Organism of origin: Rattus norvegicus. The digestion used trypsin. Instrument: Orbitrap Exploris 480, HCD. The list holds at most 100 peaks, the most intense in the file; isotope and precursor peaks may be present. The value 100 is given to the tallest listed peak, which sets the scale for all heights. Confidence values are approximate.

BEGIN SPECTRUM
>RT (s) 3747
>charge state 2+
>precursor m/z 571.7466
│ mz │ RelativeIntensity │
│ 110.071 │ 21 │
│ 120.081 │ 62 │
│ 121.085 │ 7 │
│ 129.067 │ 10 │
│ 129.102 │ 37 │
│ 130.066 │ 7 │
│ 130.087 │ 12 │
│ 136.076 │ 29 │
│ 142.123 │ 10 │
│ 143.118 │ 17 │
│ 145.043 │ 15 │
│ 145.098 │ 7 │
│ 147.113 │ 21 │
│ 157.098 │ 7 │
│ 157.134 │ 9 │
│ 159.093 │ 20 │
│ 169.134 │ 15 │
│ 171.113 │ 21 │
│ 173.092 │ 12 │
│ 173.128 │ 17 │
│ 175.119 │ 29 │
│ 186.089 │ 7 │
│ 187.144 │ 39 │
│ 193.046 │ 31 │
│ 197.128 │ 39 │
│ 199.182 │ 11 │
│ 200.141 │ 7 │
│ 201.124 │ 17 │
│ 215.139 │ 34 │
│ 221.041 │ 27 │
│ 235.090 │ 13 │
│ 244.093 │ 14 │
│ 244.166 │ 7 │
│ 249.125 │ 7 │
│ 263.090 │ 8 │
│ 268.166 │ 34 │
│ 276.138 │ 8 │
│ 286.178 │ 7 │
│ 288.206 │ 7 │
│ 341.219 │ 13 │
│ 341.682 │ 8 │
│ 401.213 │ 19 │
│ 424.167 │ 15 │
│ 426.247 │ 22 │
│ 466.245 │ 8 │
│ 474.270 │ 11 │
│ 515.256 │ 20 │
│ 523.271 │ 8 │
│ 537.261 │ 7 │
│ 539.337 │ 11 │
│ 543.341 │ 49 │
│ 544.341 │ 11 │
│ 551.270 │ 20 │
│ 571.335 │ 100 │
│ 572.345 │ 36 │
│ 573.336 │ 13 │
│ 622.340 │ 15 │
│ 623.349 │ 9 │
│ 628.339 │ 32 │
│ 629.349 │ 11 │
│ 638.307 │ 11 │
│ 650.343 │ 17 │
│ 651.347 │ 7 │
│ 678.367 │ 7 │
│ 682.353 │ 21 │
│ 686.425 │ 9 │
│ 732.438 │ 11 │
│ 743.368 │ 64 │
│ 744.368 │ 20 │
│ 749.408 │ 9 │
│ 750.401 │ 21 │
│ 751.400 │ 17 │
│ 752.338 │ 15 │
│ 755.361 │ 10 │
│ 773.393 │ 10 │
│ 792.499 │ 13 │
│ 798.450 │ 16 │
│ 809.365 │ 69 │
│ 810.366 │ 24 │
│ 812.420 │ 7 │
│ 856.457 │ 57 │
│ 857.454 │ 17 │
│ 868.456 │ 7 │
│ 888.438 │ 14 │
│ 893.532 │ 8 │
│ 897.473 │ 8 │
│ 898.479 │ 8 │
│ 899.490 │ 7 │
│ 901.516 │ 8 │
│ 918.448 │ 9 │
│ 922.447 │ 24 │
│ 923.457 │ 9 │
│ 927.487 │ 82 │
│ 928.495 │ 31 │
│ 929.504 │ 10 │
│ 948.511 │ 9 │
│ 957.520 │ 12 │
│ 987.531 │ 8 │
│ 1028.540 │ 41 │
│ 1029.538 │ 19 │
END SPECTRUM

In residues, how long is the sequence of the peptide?
10 residues.

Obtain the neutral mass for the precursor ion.
Applying (m/z − 1.00728) × 2 yields 1141.479 Da.

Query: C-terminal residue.
K, that is, lysine.

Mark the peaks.
y1 +K at 147.113 | y3 +C[Methylthio]Q at 424.167 | y4 +L at 537.261 | y5 +T at 638.307 | y6 +N at 752.338 | y7 +G at 809.365 | y8 +I at 922.447 | b2 +AC[Methylthio] at 221.041 | y1-H2O at 129.102 | y1-NH3 at 130.087 | a2 at 193.046 | y7+i at 810.366 | y8+i at 923.457

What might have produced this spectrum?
{"AC[Methylthio]IGNTLC[Methylthio]QK": 0.99}

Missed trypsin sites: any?
No.

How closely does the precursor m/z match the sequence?
Referenced to the computed m/z of 571.7449, the error is +3.0 ppm.

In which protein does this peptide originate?
Ubiquitin-like modifier activating enzyme 6 (Uba6, A0ABK0LTY5), residues 712 to 721.

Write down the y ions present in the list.
y1, y3, y4, y5, y6, y7 and y8.